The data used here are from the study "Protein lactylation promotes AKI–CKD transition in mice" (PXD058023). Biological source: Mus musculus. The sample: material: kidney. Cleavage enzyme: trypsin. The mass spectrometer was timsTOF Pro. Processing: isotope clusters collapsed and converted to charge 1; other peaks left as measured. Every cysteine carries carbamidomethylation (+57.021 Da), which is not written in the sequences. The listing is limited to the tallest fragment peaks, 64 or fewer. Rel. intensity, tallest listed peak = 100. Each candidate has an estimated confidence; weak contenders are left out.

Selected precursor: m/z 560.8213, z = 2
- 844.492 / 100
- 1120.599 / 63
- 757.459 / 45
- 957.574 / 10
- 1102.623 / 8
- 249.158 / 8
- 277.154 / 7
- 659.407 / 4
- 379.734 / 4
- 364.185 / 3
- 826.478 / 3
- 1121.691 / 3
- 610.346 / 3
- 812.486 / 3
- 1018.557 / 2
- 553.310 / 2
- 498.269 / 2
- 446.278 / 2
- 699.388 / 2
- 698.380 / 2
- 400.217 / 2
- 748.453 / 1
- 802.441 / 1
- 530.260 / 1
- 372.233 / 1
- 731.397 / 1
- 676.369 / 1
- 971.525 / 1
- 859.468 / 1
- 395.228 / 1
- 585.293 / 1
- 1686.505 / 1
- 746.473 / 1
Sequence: YLSPK(+86.04)WIK (confidence 0.90)
Formula: C56H85N11O13
Monoisotopic mass: 1119.6328 Da
Error: -4.3 ppm
Backbone bonds with an ion: 4 of 7
Precursor neutral mass: 1119.628 Da
Order not fixed by the main ion series: P4-K5, W6-K8
Peak identities: 249.16 is a2, 277.15 is b2, 364.19 is b3, 446.28 is y3, 498.27 is PK(+86.04)W internal, 757.46 is y5, 826.48 is y6-H2O, 844.49 is y6, 957.57 is y7